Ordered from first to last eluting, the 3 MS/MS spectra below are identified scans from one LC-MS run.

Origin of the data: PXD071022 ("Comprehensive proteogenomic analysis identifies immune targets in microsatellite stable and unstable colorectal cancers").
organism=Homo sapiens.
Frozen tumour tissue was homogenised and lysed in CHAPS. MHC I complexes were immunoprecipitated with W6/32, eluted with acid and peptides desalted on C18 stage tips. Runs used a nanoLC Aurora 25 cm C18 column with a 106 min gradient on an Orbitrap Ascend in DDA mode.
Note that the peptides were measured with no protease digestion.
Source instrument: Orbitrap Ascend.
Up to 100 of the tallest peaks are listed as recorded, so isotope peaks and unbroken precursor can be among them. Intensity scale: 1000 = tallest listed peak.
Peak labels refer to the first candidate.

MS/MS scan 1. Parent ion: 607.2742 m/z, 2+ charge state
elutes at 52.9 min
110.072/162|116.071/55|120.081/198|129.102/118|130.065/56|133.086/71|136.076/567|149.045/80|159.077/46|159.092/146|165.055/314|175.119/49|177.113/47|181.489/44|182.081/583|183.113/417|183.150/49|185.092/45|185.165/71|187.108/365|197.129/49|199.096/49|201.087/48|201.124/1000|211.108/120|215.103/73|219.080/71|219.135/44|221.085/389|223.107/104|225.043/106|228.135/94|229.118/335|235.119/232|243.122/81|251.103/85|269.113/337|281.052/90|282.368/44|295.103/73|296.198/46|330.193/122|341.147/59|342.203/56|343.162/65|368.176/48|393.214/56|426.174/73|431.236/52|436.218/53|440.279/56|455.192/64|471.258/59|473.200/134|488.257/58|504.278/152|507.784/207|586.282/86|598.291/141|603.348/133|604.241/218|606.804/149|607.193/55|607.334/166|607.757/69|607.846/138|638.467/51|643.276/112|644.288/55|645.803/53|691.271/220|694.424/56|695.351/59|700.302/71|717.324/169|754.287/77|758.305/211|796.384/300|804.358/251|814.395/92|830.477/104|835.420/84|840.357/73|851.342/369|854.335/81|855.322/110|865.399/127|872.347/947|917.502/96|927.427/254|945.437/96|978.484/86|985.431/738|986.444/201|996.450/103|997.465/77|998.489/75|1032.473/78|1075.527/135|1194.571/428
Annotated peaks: y_1 at 182.081, y_2 at 269.113, y_5 at 643.276, y_6 at 758.305, y_7 at 872.347, y_8 at 985.431, b_2 at 229.118, b_3 at 342.203, b_7 at 814.395, b_8 at 945.437, b_9 at 1032.473, y_2-H2O at 251.103, y_7-H2O at 854.335, y_7-NH3 at 855.322, b_2-H2O at 211.108, b_7-H2O at 796.384, b_8-H2O at 927.427, a_2 at 201.124, int(MS) at 219.080, int(IN) at 228.135, int(IND) at 343.162, int(INDK) at 471.258, int(NDKD) at 473.200, Y immonium at 136.076
Likeliest peptide: EVINDKDMSY 99%
Modifications: none
Calculated mass: 1212.5333 Da
Intensity explained: 42%
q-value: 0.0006
Source protein: Polypeptide N-acetylgalactosaminyltransferase 5 (GALNT5, Q7Z7M9)
Location: 618-627
Looks chimeric with: EAPSNLVISER, 2+, precursor 607.82. Ions: y_1 at 175.119, b_2 at 201.087, y_4 at 504.278, y_5 at 603.348, y_7 at 830.477, y_8 at 917.502

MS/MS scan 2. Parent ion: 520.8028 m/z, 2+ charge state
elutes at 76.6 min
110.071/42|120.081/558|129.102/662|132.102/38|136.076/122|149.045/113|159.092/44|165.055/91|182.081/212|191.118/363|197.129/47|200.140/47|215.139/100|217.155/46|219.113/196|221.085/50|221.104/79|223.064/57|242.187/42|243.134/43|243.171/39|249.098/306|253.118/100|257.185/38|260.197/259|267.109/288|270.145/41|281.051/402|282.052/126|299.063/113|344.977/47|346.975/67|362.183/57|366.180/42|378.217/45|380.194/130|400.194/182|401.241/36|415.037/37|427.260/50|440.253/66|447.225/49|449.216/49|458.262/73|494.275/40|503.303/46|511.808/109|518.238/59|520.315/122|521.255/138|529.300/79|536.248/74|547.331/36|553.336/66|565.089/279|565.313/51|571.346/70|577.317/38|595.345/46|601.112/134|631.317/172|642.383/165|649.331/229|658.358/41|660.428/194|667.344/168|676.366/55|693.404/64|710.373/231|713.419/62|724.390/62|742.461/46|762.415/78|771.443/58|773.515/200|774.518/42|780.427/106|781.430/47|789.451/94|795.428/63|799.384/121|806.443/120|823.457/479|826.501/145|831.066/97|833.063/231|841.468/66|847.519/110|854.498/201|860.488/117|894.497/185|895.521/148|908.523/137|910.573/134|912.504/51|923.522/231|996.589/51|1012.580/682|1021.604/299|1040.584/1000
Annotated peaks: y_2 at 217.155, y_5 at 547.331, y_7 at 841.468, y_8 at 912.504, b_2 at 200.140, b_4 at 494.275, b_5 at 565.313, b_6 at 693.404, b_8 at 923.522, b_7-H2O at 806.443, a_8 at 895.521, F immonium at 120.081
Likeliest peptide: KAFFAKMVV 90%
Modifications: none
Calculated mass: 1039.5889 Da
Intensity explained: 11%
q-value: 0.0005
Source protein: T-complex protein 1 subunit eta (CCT7, Q99832)
Location: 172-180
Looks chimeric with: FAIDKTIAY, 2+, precursor 521.29. Ions: y_1 at 182.081, b_2 at 219.113, y_2 at 253.118, b_4 at 447.225, y_5 at 595.345, b_6 at 676.366, y_6 at 710.373, b_7 at 789.451, y_7 at 823.457, b_8 at 860.488, y_8 at 894.497

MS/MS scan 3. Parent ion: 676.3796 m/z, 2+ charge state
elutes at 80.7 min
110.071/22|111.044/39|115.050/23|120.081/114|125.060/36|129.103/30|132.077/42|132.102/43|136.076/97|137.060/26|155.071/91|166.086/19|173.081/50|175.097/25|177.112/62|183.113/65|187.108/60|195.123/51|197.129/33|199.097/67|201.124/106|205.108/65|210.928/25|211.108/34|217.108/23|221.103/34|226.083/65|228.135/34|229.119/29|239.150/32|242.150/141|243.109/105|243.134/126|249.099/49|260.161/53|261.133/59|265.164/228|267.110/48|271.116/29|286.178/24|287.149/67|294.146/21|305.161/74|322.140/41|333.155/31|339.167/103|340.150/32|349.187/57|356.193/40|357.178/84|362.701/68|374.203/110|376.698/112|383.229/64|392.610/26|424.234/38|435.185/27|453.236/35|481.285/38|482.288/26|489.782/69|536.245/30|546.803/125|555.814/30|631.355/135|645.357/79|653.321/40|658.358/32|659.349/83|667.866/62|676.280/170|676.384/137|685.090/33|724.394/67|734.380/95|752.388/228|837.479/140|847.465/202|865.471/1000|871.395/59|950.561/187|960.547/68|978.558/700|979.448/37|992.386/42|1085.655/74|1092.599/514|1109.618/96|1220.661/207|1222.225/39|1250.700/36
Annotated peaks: y_1 at 132.102, y_2 at 260.161, y_3 at 374.203, y_9 at 1085.655, b_2 at 267.110, b_5 at 653.321, b_6 at 752.388, b_6(2+) at 376.698, b_7 at 865.471, b_8 at 978.558, b_8(2+) at 489.782, b_9 at 1092.599, b_9(2+) at 546.803, b_10 at 1220.661, y_2-H2O at 242.150, y_2-NH3 at 243.134, y_3-H2O at 356.193, y_3-NH3 at 357.178, b_2-H2O at 249.099, b_6-H2O at 734.380, b_7-H2O at 847.465, b_7-H2O(2+) at 424.234, b_8-H2O at 960.547, a_6 at 724.394, a_7 at 837.479, a_8 at 950.561, parent-NH3(2+) at 667.866, parent(2+) at 676.384, int(IN) at 228.135, int(NQ) at 243.109, H immonium at 110.071
Likeliest peptide: EHVRMVIINQL 99%
Modifications: none
Calculated mass: 1350.7442 Da
Intensity explained: 60%
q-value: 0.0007
Source protein: General transcription factor II-I repeat domain-containing protein 1 (GTF2IRD1, Q9UHL9)
Location: 868-878